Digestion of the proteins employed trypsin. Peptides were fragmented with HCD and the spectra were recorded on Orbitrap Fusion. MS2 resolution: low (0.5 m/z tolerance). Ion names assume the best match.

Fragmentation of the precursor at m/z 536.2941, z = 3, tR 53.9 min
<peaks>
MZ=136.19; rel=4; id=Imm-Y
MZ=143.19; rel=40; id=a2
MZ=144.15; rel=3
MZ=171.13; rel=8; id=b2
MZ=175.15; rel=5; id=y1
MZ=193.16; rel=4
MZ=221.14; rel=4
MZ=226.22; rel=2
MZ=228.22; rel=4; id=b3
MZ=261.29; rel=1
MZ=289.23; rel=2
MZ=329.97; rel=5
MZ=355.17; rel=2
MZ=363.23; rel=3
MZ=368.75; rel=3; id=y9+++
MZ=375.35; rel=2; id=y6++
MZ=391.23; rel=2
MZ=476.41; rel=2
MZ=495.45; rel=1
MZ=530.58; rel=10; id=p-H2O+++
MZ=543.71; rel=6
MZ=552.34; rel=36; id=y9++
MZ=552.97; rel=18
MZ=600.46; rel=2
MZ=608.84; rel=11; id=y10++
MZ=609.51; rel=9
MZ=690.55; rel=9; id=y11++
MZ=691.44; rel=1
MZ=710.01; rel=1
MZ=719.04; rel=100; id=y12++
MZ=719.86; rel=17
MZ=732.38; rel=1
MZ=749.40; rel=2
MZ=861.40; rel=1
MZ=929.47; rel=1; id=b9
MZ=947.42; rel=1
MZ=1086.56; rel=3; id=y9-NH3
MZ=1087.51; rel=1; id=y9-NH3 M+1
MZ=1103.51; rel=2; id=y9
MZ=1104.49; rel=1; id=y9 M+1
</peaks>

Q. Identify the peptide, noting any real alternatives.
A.
* GIGYLPQEASIFRR (high)

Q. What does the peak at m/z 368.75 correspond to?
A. What appears at m/z 368.75 is y9+++, namely the last 9 residues (PQEASIFRR), charge 3+.

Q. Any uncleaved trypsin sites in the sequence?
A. n = 1; after R13.

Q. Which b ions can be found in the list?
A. b2, b3 and b9.

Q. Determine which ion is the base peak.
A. mz=719.04; ion=y12++; description=the last 12 residues (GYLPQEASIFRR), charge 2+